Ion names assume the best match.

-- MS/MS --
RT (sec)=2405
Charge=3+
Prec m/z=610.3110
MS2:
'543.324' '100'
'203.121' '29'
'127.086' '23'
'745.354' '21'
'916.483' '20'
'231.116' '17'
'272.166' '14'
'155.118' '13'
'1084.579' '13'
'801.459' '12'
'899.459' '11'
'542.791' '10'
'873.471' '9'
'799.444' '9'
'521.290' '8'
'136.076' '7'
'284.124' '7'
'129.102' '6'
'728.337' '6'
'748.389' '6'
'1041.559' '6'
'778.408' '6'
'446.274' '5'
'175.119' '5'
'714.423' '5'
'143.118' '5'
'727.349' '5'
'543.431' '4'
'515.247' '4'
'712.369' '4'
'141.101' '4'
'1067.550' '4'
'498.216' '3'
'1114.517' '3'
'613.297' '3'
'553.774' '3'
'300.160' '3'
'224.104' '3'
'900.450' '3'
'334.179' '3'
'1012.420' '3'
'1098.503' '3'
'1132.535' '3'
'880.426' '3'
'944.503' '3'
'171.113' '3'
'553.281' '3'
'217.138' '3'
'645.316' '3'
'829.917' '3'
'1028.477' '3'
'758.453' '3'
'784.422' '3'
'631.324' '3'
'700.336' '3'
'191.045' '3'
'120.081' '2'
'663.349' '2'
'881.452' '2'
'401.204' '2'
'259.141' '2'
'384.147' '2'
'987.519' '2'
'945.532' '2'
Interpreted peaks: {"y1": 175.119, "y4": 446.274, "y5": 543.324, "y5++": 272.166, "y6": 714.423, "y7": 801.459, "y8": 916.483, "y9": 987.519, "y10": 1084.579, "y10++": 542.791, "b2": 231.116, "b7": 745.354, "b10": 1028.477, "y7-NH3": 784.422, "y8-NH3": 899.459, "y10-NH3": 1067.550, "b6-H2O": 613.297, "b7-H2O": 727.349, "b7-NH3": 728.337, "a2": 203.121, "int LG-CO": 143.118, "int LG": 171.113, "int SK(+43.01)": 259.141, "int PAD": 284.124, "int LGET": 401.204}
Peptide candidates:
  VMLGETNPADSK(+43.01)PGTIR, probability 90%
Mods: carbamylation on K12
Molecular formula: C76H129N23O27S
Intensity explained: 63%
Measured neutral mass: 1827.911 Da

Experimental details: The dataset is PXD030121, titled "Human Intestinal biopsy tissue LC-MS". The origin of the sample is Homo sapiens. Sample conditions: material: colon biopsy tissue; clinical group: severe ulcerative colitis; treatment: none (no infliximab history). The digesting enzyme was trypsin. Peptides were fragmented with HCD and the spectra were recorded on Orbitrap Exploris 480.